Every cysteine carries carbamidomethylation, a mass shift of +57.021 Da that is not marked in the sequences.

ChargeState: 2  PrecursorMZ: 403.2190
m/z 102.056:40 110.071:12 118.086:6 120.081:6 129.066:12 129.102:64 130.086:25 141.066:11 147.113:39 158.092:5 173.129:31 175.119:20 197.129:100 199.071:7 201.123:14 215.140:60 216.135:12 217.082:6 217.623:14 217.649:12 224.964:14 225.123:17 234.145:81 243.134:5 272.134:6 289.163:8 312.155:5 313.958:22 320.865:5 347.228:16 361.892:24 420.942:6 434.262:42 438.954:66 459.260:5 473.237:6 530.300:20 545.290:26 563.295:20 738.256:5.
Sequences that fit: {"ELESLSK": "99%"}
Mods: none
Elemental formula: C34H60N8O14
Theoretical neutral mass: 804.4229 Da
Error: +0.7 ppm
Explained intensity: 54%
Bonds covered: 5 of 6
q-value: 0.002
Species: Mus musculus
Order not shown by the fragments: E1-L2
Assigned peaks:
  147.113 y1 +K
  234.145 y2 +S
  347.228 y3 +L
  434.262 y4 +S
  243.134 b2 +EL
  129.102 y1-H2O
  130.086 y1-NH3
  216.135 y2-H2O
  545.290 y5-H2O
  225.123 b2-H2O
  102.056 a1
  215.140 a2
  173.129 SL-CO internal
  199.071 ES-H2O internal
  201.123 SL internal
  217.082 ES internal

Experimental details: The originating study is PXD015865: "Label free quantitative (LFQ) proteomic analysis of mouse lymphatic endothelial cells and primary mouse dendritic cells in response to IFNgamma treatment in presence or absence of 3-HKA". Source organism: Mus musculus. Label-free proteomics of mouse lymphatic endothelial cells and primary dendritic cells treated with IFN-gamma with or without the biogenic amine 3-HKA. Lysates were fractionated by 1D gel into bands and analysed in triplicate to find pathways that 3-HKA changes. Conditions of this sample: extract: total cell lysate, 1D gel bands. Digestion was done with trypsin. Data acquired on Q Exactive.